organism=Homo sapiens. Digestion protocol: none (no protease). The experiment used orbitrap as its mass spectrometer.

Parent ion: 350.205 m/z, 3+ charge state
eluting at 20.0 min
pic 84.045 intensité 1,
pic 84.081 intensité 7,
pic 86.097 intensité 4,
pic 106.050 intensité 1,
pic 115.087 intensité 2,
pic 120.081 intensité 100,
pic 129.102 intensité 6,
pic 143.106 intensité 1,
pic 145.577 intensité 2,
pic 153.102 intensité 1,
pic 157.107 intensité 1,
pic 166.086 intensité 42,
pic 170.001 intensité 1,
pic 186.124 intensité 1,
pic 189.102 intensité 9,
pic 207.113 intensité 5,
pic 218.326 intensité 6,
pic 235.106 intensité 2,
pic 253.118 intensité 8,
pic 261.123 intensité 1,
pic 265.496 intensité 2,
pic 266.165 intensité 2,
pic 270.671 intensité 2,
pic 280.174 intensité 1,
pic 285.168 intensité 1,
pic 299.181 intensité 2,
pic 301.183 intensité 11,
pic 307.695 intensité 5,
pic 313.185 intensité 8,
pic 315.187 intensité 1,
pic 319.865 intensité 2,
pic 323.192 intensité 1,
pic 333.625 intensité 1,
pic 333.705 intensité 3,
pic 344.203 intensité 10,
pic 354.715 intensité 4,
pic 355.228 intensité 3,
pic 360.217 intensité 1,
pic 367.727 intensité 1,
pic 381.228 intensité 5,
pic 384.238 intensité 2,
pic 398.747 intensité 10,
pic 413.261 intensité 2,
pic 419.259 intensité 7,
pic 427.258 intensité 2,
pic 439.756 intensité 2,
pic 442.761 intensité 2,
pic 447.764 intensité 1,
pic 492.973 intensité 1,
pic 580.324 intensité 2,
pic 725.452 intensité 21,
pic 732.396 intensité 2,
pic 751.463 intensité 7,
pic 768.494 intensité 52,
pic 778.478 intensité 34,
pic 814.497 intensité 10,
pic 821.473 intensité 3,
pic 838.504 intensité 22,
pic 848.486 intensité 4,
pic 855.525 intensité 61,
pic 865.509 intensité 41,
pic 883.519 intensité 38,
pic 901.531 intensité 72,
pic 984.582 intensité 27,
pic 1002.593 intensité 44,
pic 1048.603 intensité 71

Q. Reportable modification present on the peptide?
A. The answer is no.

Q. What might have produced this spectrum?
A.
- RQVRGKASF | 99%

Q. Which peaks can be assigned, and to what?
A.
m/z 84.045: imm Q-NH3
m/z 84.081: imm K-NH3
m/z 120.081: imm F
m/z 166.086: y1
m/z 235.106: y2-H2O
m/z 253.118: y2
m/z 270.671: b4(2+)
m/z 285.168: b2
m/z 299.181: b5(2+)
m/z 344.203: prec-H2O(3+)
m/z 354.715: b6-NH3(2+)
m/z 384.238: b3
m/z 398.747: b7(2+)
m/z 413.261: int RGKA
m/z 580.324: b5-NH3
m/z 725.452: b6
m/z 778.478: b7-H2O
m/z 855.525: a8
m/z 865.509: b8-H2O
m/z 883.519: b8
m/z 1048.603: prec

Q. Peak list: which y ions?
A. y1 and y2.